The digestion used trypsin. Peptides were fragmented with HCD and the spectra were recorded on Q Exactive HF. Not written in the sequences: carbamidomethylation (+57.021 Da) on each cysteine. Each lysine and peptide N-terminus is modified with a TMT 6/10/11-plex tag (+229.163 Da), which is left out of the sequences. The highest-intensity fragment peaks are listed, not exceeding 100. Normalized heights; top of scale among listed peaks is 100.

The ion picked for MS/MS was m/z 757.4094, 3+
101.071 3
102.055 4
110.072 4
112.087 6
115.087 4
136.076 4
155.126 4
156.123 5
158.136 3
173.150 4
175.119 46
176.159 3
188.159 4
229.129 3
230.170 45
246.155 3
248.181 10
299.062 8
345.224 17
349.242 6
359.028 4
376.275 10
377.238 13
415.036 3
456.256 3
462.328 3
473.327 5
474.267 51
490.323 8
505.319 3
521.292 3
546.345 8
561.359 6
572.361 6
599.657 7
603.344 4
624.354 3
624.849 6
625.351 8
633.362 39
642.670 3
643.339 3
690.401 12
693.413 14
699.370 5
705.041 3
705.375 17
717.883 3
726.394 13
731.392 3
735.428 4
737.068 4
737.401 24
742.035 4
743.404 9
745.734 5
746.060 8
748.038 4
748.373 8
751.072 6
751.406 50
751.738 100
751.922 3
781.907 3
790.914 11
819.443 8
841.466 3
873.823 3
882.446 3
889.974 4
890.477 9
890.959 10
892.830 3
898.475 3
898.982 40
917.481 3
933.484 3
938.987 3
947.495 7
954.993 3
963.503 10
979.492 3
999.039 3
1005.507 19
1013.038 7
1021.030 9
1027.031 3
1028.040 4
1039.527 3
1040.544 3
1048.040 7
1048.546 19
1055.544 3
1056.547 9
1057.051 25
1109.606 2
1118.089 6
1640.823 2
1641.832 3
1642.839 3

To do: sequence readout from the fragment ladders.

The 3+ precursor at m/z 757.4094 corresponds to a neutral mass of 2269.206 Da.

The y series is read from the C-terminus and starts from water plus a proton (19.018):
y1 175.119: +156.101 = R
y2 246.155: +71.036 = A
y3 345.224: +99.069 = V
y4 474.267: +129.043 = E
y? 1109.606: +635.339 = residues not identified by this step
Last y ion to MH+: 1160.61 = residues not identified by this step

b series, read from the N-terminus, starting from a proton (1.007):
b1 377.238: +376.231 = F with the terminal +229.16
b2 490.323: +113.085 = L/I
b3 561.359: +71.036 = A
b4 690.401: +129.042 = E
b5 819.443: +129.042 = E
b6 890.477: +71.034 = A
b7 1005.507: +115.030 = D

Joining the ladders at b 1005.507 and y 1109.606: 156.11 = R

These singly charged ions give only part of the sequence: FLAEEADR{635.339}EVAR. Any L could be I.

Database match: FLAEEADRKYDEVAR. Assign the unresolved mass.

K[TMT6plex]YD accounts for the 635.339 gap (calc. 635.348).
Peptide mass: 2269.211 Da (calculated).

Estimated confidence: secure, 99%
Assignments: 102.055 is imm(E), 112.087 is imm(R-NH3), 136.076 is imm(Y), 175.119 is y1, 229.129 is y2-NH3, 230.170 is cleaved tag, 246.155 is y2, 345.224 is y3, 349.242 is a1, 377.238 is b1, 456.256 is y4-H2O, 462.328 is a2, 474.267 is y4, 490.323 is b2, 561.359 is b3, 624.354 is y8-H2O++, 624.849 is y8-NH3++, 625.351 is y8-NH3++ 13C, 633.362 is y8++, 690.401 is b4, 717.883 is y10-NH3++, 726.394 is y10++, 751.406 is prec-H2O+++, 751.738 is prec-NH3+++, 781.907 is y11-H2O++, 790.914 is y11++, 819.443 is b5, 841.466 is b10++, 882.446 is y13-NH3++, 889.974 is b11-H2O++, 890.477 is b6, 890.959 is y13++, 898.982 is b11++, 938.987 is y14-NH3++, 947.495 is y14++, 954.993 is b12-NH3++, 963.503 is b12++, 1005.507 is b7, 1013.038 is b13++, 1048.546 is b14++, 1109.606 is y7